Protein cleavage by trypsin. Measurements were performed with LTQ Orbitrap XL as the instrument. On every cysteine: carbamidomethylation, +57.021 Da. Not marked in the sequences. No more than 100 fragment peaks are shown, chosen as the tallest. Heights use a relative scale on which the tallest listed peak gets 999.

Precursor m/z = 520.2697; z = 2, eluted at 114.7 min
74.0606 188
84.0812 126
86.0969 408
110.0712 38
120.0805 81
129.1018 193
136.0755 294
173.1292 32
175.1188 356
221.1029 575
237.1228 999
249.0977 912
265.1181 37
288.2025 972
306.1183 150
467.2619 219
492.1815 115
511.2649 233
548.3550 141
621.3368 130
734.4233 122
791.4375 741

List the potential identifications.
(pyro)-QHGGEFILR [0.99]

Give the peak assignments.
y1 +R at 175.1188, y2 +L at 288.2025, y4 +FI at 548.3550, y6 +GE at 734.4233, y7 +G at 791.4375, b2 +(pyro)-QH at 249.0977, b3 +G at 306.1183, b5 +GE at 492.1815, a2 at 221.1029, prec-H2O^2 at 511.2649, immonium L/I at 86.0969, immonium H at 110.0712, immonium F at 120.0805

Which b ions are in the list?
b2, b3 and b5.

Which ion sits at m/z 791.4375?
The peak at m/z 791.4375 is assigned to y7, which represents the last 7 residues (GGEFILR), charge 1+.